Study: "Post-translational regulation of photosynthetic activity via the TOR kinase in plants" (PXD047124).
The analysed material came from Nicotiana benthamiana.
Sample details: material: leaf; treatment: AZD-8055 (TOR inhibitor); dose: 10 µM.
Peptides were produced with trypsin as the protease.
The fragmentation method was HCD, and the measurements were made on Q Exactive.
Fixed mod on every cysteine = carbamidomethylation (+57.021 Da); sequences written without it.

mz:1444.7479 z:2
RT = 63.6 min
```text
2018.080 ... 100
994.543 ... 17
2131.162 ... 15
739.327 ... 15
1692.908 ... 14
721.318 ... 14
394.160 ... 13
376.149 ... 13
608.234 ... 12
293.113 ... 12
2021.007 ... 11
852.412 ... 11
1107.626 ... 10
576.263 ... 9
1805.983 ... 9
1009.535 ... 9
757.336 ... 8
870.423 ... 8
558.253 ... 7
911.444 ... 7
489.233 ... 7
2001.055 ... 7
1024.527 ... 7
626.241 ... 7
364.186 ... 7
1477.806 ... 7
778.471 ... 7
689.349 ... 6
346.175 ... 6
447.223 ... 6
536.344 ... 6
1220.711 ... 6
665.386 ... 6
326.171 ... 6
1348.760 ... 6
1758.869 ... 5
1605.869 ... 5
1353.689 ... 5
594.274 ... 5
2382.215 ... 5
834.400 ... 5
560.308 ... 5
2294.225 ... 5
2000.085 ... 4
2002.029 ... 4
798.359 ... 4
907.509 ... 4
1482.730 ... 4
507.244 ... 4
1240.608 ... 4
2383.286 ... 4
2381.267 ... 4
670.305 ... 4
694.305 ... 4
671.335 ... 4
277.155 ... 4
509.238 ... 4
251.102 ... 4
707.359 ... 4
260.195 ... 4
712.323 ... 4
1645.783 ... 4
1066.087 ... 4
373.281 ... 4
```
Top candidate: YETLSYLPDLSEEQLLSEIEYLLK (confidence 90%)
PTMs: none; Error: +6.3 ppm; Share of listed intensity explained: 40%; Bond coverage: 17 of 23; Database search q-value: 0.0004; Protein match: Ribulose bisphosphate carboxylase small subunit, chloroplastic (LOC107771723, Q84QE5); Position in protein: 69-92; Measured neutral mass: 2887.481 Da; Residues whose order the peaks leave open: Y1-E2, P8-E12, L23-K24
Peak annotations:
```text
2018.080 ... 100 ?
994.543 ... 17 y8
2131.162 ... 15 ?
739.327 ... 15 b6-H2O
1692.908 ... 14 ?
721.318 ... 14 ?
394.160 ... 13 b3
376.149 ... 13 b3-H2O
608.234 ... 12 ?
293.113 ... 12 b2
2021.007 ... 11 ?
852.412 ... 11 b7-H2O
1107.626 ... 10 y9
576.263 ... 9 b5-H2O
1805.983 ... 9 ?
1009.535 ... 9 ?
757.336 ... 8 b6
870.423 ... 8 b7
558.253 ... 7 ?
911.444 ... 7 ?
489.233 ... 7 b4-H2O
2001.055 ... 7 y17-H2O
1024.527 ... 7 ?
626.241 ... 7 ?
364.186 ... 7 internal LSY
1477.806 ... 7 y12
778.471 ... 7 y6
689.349 ... 6 ?
346.175 ... 6 internal LSY-H2O
447.223 ... 6 ?
536.344 ... 6 y4
1220.711 ... 6 y10
665.386 ... 6 y5
326.171 ... 6 internal LPD
1348.760 ... 6 y11
1758.869 ... 5 ?
1605.869 ... 5 ?
1353.689 ... 5 ?
594.274 ... 5 b5
2382.215 ... 5 y20
834.400 ... 5 ?
560.308 ... 5 ?
2294.225 ... 5 ?
2000.085 ... 4 ?
2002.029 ... 4 y17-NH3
798.359 ... 4 ?
907.509 ... 4 y7
1482.730 ... 4 ?
507.244 ... 4 b4
1240.608 ... 4 ?
2383.286 ... 4 ?
2381.267 ... 4 ?
670.305 ... 4 ?
694.305 ... 4 ?
671.335 ... 4 ?
277.155 ... 4 ?
509.238 ... 4 ?
251.102 ... 4 ?
707.359 ... 4 ?
260.195 ... 4 y2
712.323 ... 4 ?
1645.783 ... 4 ?
1066.087 ... 4 ?
373.281 ... 4 y3
```